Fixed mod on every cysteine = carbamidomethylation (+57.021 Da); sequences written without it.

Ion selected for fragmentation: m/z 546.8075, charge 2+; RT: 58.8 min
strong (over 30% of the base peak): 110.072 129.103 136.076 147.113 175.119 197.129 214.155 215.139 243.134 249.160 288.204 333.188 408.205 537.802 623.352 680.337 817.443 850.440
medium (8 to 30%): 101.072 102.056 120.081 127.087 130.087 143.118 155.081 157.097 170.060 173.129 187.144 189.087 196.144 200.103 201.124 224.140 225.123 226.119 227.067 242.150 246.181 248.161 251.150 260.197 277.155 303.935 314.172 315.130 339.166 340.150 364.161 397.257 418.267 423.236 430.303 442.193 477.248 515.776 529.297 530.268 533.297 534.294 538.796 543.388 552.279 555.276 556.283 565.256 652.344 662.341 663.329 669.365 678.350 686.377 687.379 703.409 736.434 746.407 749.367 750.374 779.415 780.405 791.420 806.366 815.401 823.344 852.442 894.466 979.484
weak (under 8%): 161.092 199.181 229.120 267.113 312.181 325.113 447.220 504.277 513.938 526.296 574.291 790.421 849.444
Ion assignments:
a1	101.07
imm. E	102.06
imm. H	110.07
y1-18	129.10
y1-17	130.09
y1	147.11
a2	214.16
b2-18	224.14
b2-17	225.12
b2	242.15
y2	260.20
y5^2+	312.18
b3-18	339.17
b3-17	340.15
int. PEH	364.16
y3	397.26
b7-18^2+	408.21
int. LPEH	477.25
y4	526.30
parent-18^2+	537.80
y5	623.35
b6-18	678.35
y6	736.43
b7-18	815.40
Peptide call: QLDLPEHLK (confident, 99%)
Elemental formula: C49H81N13O15
Calculated mass: 1091.5975 Da
Cleavages seen: 7 of 8
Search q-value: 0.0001
Precursor neutral mass: 1091.600 Da

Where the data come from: The material is from Mus musculus. Recorded for this sample: genotype: wild type; health: healthy. Enzyme used for proteolysis: trypsin. Instrument = Q Exactive HF-X; fragmentation = HCD.